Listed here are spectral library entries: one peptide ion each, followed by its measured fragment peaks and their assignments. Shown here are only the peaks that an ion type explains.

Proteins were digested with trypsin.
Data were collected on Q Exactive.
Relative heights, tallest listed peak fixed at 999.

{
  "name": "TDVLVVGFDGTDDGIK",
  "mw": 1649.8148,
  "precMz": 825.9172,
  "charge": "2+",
  "mz_array": [316.15, 217.08, 429.24, 213.16, 1024.46, 317.22, 705.34, 185.17, 1123.53, 432.25, 147.11, 528.30, 288.16, 298.14, 189.09, 312.23, 120.08, 130.09, 401.24, 415.22, 820.37, 328.19, 1222.59, 547.27, 411.22, 129.10, 187.11, 967.43, 171.15, 288.08, 389.13, 215.10, 320.12, 500.31, 199.14, 1006.44, 510.29],
  "intensity_array": [999, 529, 305, 242, 235, 230, 224, 195, 180, 162, 121, 108, 105, 95, 89, 89, 79, 76, 74, 71, 70, 68, 65, 64, 55, 51, 47, 46, 44, 43, 43, 42, 42, 38, 36, 33, 32],
  "label": ["b3", "b2", "b4", "int. VL", "y10", "y3", "y7", "int. VL-28", "y11", "y4", "y1", "b5", "a3", "b3-18", "a2", "int. VLV", "F immonium", "y1-17", "a4", "y4-17", "y8", "int. DVL", "y12", "y5", "b4-18", "y1-18", "int. DV-28", "y9", "int. VV-28", "int. DDG", "int. DGTD", "int. DV", "int. GFD", "a5", "int. VV", "y10-18", "b5-18"]
}
Certainty: secure, 99%

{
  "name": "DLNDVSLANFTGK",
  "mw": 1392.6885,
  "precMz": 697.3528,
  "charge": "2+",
  "mz_array": [201.12, 230.08, 229.12, 305.18, 204.13, 837.44, 637.33, 120.08, 452.25, 458.19, 129.10, 566.29, 325.15],
  "intensity_array": [999, 244, 235, 226, 178, 154, 143, 126, 116, 96, 90, 70, 46],
  "label": ["a2", "int. ND", "b2", "y3", "y2", "y8", "y6", "F immonium", "y4", "b4", "y1-18", "y5", "b3-18"]
}
Certainty: secure, 99%

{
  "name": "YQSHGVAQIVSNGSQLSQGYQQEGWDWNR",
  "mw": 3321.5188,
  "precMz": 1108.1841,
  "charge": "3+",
  "mz_array": [475.24, 833.37, 871.41, 590.27, 984.49, 136.08, 1438.61, 101.07, 962.41, 672.31, 175.12, 1083.56, 289.16, 1218.53, 1090.47, 743.35, 216.10, 1653.70, 644.31, 573.24, 776.35, 200.10, 1073.45, 292.13, 273.12, 202.08, 272.14, 259.10, 159.09, 1201.51, 110.07, 1381.59, 242.15, 1566.66, 944.40, 488.22, 255.11, 671.33, 956.49, 349.15, 516.22, 198.09, 158.09, 1170.59, 1428.69, 241.09, 436.21],
  "intensity_array": [999, 756, 594, 581, 523, 510, 446, 402, 375, 354, 352, 349, 310, 301, 283, 274, 253, 223, 191, 186, 182, 174, 172, 159, 142, 137, 137, 133, 132, 130, 129, 121, 118, 114, 107, 100, 99, 96, 87, 84, 79, 79, 77, 76, 75, 71, 60],
  "label": ["y3", "y6", "b8", "y4", "b9", "Y immonium", "y11", "Q immonium", "y7", "b6", "y1", "b10", "y2", "y9", "y8", "b7", "int. QS", "y13", "a6", "b5", "y5", "int. AQ", "y8-17", "b2", "int. GSQ", "int. SN", "y2-17", "int. SNG", "W immonium", "y9-17", "H immonium", "y10", "int. QI", "y12", "y7-18", "a4", "int. GSQ-18", "b13^2+", "a9", "int. QGY", "b4", "int. QS-18", "y1-17", "b11", "b14", "int. SNG-18", "b8^2+"]
}
Certainty: secure, 99%